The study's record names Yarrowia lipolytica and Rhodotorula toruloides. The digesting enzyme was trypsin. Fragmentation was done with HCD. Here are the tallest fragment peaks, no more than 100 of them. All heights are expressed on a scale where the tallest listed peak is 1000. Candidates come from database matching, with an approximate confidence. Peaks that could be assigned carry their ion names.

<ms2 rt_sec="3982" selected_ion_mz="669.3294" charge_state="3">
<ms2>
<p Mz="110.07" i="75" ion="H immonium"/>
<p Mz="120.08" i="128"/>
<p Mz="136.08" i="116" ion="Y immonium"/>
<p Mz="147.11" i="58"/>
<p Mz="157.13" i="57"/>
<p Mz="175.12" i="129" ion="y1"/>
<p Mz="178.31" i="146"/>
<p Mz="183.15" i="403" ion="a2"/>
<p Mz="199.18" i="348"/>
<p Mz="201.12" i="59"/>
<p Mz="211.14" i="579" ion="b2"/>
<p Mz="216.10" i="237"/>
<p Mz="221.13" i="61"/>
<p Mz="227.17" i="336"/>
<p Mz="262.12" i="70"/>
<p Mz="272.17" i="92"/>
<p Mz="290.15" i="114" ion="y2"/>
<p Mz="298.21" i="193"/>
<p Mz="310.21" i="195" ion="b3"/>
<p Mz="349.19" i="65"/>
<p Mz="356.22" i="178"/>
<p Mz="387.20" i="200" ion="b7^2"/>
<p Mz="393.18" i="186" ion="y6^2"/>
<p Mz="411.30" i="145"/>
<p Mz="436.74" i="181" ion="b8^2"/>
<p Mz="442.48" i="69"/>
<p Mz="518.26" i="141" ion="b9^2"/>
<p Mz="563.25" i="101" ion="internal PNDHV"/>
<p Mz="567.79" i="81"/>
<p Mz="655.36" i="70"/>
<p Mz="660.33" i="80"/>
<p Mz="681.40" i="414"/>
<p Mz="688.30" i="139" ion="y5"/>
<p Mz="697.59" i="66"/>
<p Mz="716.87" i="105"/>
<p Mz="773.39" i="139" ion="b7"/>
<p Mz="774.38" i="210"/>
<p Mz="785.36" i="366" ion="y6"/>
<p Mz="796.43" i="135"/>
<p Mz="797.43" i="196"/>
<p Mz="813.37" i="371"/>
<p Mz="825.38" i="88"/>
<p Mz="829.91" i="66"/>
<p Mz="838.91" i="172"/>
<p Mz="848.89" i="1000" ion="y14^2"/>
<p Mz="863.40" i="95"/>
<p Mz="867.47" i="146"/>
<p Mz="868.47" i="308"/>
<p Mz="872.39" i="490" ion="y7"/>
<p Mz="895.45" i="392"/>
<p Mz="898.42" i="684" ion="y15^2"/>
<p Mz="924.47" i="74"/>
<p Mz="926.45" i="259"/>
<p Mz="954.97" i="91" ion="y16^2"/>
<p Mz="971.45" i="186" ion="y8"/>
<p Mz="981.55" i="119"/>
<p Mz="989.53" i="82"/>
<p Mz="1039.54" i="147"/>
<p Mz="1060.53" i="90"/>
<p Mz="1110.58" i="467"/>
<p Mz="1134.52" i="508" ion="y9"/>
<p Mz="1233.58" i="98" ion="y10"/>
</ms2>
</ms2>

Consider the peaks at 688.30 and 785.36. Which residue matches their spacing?
Observed difference: 97.06. Matching residue: proline (P). Residue mass: 97.05.

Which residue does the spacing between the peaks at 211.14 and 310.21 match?
The separation is 99.07, consistent with valine (V) at residue mass 99.07.

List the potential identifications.
PLVPNDHVYVSPPWDDR, secure, 99%

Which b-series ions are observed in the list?
b2, b3, b7, b8 and b9.